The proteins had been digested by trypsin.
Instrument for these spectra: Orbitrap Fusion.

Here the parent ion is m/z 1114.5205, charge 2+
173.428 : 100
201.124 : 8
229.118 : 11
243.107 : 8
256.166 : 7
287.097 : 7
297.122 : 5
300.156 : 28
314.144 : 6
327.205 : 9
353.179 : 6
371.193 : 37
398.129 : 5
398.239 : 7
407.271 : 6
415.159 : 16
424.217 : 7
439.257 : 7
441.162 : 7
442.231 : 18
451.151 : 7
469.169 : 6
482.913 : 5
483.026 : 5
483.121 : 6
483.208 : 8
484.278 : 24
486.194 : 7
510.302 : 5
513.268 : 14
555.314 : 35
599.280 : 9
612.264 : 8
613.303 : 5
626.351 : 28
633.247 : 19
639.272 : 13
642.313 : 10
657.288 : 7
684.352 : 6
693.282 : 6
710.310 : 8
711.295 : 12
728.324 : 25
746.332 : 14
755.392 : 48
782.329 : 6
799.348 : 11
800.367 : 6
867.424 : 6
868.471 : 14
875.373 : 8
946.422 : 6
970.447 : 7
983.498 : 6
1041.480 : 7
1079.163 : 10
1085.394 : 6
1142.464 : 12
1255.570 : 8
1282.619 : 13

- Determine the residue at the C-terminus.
  Glutamate, E.

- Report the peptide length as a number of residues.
  24 amino acid residues.

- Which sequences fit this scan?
  1. DLAALAAELGDGNAAELGDGNAAE (99%)

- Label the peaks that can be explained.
  633.25 → y7
746.33 → y8 +L
875.37 → y9 +E
229.12 → b2 +DL
300.16 → b3 +A
371.19 → b4 +A
484.28 → b5 +L
555.31 → b6 +A
626.35 → b7 +A
755.39 → b8 +E
868.47 → b9 +L
1282.62 → b14
728.32 → y8-H2O
353.18 → b4-H2O
201.12 → a2
243.11 → int. GNA
256.17 → int. LAA
287.10 → int. DGN
314.14 → int. GNAA
327.21 → int. AALA